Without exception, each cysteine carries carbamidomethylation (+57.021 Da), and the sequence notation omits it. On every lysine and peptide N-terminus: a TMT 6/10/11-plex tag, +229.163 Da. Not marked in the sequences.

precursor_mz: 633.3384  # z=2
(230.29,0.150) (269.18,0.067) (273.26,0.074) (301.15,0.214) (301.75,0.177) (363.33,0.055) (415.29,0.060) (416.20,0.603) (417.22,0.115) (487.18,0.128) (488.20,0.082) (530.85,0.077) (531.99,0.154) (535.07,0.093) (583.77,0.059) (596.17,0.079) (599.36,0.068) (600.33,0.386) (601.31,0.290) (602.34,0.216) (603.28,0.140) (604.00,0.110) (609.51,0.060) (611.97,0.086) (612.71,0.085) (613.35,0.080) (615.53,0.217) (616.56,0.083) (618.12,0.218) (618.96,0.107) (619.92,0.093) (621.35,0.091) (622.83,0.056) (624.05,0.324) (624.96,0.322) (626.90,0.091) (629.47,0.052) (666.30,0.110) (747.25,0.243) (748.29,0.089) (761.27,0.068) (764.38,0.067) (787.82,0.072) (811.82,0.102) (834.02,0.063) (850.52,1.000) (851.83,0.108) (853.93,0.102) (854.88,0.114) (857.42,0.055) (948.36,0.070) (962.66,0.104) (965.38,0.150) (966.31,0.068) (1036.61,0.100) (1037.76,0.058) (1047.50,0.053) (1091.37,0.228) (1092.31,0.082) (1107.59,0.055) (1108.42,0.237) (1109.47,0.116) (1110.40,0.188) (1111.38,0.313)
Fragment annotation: 666.30 y5 | 850.52 y7 | 965.38 y8 | 301.15 b1 | 416.20 b2 | 487.18 b3 | 600.33 b4 | 747.25 b5 | 1091.37 b8 | 761.27 y6-H2O | 948.36 y8-NH3 | 273.26 a1 | 624.05 precursor-H2O^2+ | 417.22 b2 iso1 | 748.29 b5 iso1 | 966.31 y8 iso1 | 1092.31 b8 iso1
ID: ADAIFSQER (99%)
Modifications: only the fixed ones; Mass error: +0.6 ppm; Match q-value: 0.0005; Precursor neutral mass: 1264.662 Da; Residues the ladder does not order: S6-E8

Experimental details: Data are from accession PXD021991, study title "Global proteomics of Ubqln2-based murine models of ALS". Organisms in this study: Homo sapiens and Mus musculus. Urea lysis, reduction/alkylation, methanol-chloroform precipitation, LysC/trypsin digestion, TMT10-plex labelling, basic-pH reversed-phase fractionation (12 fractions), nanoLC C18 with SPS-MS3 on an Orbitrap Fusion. Sample conditions: material: hippocampus; tmt channels: Ubqln2 knockout and wild type littermates mixed; method: TMT10-plex SPS-MS3, Orbitrap Fusion; fraction: 4. Cleavage enzyme: trypsin. Peptide fragmentation: CID. Fragment masses are of low resolution, good to about 0.5 m/z.